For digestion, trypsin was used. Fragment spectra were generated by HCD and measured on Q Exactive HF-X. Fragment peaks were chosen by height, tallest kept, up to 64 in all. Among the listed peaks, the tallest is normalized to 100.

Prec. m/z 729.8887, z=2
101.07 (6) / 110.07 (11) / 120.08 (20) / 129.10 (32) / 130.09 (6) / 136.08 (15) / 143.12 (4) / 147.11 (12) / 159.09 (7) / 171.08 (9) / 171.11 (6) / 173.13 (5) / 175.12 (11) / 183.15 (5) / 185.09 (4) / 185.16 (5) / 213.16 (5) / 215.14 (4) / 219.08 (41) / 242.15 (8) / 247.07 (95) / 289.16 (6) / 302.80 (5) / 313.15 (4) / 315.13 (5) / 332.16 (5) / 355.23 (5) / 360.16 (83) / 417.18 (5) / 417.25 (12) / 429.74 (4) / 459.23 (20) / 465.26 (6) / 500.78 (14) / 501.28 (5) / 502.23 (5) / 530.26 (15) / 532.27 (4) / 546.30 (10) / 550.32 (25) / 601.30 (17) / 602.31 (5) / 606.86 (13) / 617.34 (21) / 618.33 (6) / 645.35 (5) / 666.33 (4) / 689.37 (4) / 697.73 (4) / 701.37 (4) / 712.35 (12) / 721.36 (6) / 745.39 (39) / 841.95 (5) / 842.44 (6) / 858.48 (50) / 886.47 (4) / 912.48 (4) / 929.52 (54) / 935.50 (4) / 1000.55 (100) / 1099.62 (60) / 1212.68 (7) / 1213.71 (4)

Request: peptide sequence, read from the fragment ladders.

Precursor m/z 729.8887, charge 2+, neutral mass 1457.763 Da.

y ions: C-terminus first, starting mass water plus a proton (19.018):
y1 175.12: +156.10 = R
y2 289.16: +114.04 = N
y3 417.25: +128.09 = K
y4 546.30: +129.05 = E
y5 617.34: +71.04 = A
y6 745.39: +128.05 = Q
y7 858.48: +113.09 = L/I
y8 929.52: +71.04 = A
y9 1000.55: +71.03 = A
y10 1099.62: +99.07 = V
Last y ion to MH+: 359.15 = a gap (residues unknown)

b ions read from the N-terminal end; the starting point is a proton (1.007):
b2 247.07: +246.06 = maybe D + M; order not shown
b3 360.16: +113.09 = L/I
b4 459.23: +99.07 = V
b5 530.26: +71.03 = A
b6 601.30: +71.04 = A
b8 842.44: +241.14 = maybe L/I + Q; order not shown

What the steps support is (246.06 Da)LVAALQAEKNR; they leave the rest open. L = Leu or Ile.

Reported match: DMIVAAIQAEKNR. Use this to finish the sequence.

The gap of 246.06 is DM, calculated 246.067.
The whole peptide comes to 1457.766 Da, against 1457.763 measured.

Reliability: 99%
Fragment annotation: 101.07: imm Q, 143.12: internal-VA-CO, 171.11: internal-VA, 175.12: y1, 185.16: internal-IV-CO, 213.16: internal-IV, 219.08: a2, 242.15: internal-IQ, 247.07: b2, 289.16: y2, 332.16: a3, 355.23: internal-IVAA, 360.16: b3, 417.25: y3, 429.74: y7^2, 459.23: b4, 465.26: y8^2, 500.78: y9^2, 530.26: b5, 546.30: y4, 550.32: y10^2, 601.30: b6, 606.86: y11^2, 617.34: y5, 745.39: y6, 842.44: b8, 858.48: y7, 912.48: y8-NH3, 929.52: y8, 1000.55: y9, 1099.62: y10